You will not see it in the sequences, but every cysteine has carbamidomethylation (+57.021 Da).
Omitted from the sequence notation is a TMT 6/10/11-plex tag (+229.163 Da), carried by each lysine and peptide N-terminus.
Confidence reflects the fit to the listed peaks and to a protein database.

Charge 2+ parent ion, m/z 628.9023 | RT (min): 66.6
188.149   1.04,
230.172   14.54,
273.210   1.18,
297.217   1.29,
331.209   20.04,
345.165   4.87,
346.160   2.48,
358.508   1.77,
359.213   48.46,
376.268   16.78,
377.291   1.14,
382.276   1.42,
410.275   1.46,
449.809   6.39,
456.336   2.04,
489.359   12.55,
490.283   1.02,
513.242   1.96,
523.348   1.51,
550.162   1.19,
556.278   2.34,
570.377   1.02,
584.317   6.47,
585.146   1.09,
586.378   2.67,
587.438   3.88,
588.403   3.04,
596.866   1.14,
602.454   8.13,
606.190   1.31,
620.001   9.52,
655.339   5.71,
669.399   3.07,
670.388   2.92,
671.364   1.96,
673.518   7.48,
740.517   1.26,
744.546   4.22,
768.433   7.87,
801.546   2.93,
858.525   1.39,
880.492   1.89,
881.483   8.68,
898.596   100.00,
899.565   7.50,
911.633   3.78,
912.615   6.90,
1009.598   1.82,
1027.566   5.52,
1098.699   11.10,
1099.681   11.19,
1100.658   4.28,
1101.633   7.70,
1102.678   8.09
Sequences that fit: {"EPGAALLK": "confident, 99%"}
Modifications: only the fixed ones
Cleavages seen: 7 of 7
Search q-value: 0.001
Neutral mass: 1255.790 Da
Order not shown by the fragments: none
Fragment ions:
y7: 898.596
b1: 359.213
a1: 331.209
y1: 376.268
intact tag: 230.172
y2: 489.359
y3: 602.454
b6: 768.433
b4: 584.317
y7++: 449.809
b5: 655.339
y5: 744.546
y6: 801.546

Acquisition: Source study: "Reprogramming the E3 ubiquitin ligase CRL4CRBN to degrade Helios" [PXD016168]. The sample comes from Homo sapiens. Recorded for this sample: run type: fraction series; strain: Jurkat; material: cells; health: T-cell acute lymphoblastic leukemia cell line; time: 4 hours; tmt channels: vehicle (DMSO) x3, ALV1 1 µM, ALV2 1 µM; fraction: 3. Protease used: trypsin. Instrument: Orbitrap Fusion Lumos, CID.